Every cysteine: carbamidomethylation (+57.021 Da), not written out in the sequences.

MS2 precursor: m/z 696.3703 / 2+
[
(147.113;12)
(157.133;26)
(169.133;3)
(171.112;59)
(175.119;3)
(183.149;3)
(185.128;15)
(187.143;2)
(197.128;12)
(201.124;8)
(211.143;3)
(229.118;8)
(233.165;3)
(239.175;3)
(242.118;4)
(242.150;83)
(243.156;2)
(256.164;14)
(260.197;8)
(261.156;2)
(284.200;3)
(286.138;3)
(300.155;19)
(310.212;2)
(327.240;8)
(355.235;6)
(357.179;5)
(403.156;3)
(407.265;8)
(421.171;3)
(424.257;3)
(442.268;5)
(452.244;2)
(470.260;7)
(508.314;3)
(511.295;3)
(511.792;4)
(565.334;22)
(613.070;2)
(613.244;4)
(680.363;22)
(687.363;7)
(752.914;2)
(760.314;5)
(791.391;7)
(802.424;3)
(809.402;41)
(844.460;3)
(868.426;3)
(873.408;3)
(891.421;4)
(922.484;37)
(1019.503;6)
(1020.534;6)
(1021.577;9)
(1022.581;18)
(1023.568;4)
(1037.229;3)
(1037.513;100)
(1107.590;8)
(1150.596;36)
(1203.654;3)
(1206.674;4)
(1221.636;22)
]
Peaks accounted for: y9 = 1037.513 | b3 = 242.150 | b2 = 171.112 | y7 = 809.402 | y8 = 922.484 | y10 = 1150.596 | internal-LA-CO = 157.133 | y11 = 1221.636 | y6 = 680.363 | y5 = 565.334 | internal-ALD = 300.155 | internal-LA = 185.128 | y1 = 147.113 | internal-LD = 229.118 | internal-LD-CO = 201.124 | y3 = 407.265 | y2 = 260.197 | a4 = 327.240 | b5 = 470.260 | prec-H2O++ = 687.363 | y7-H2O = 791.391 | y9-H2O = 1019.503 | b4 = 355.235 | a5 = 442.268 | y4 = 508.314 | internal-DGTF = 421.171
Suggested sequence: GLALDLEDGTFIK
Est. probability: 99%
Runners-up: none close
Modified residues: none
Formula: C63H102N14O21
Calculated monoisotopic mass: 1390.7344 Da
Cleavages seen: 11 of 12
Observed mass: 1390.726 Da
Order not shown by the fragments: G1-L2

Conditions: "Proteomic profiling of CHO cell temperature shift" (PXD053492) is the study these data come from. The sample was prepared from Cricetulus griseus. Sample conditions: strain: CHO-K1 (monoclonal antibody producing); material: cells; medium: SFM-II; treatment: 37 °C (no shift). Protein cleavage by trypsin. Acquisition: HCD on Orbitrap Eclipse.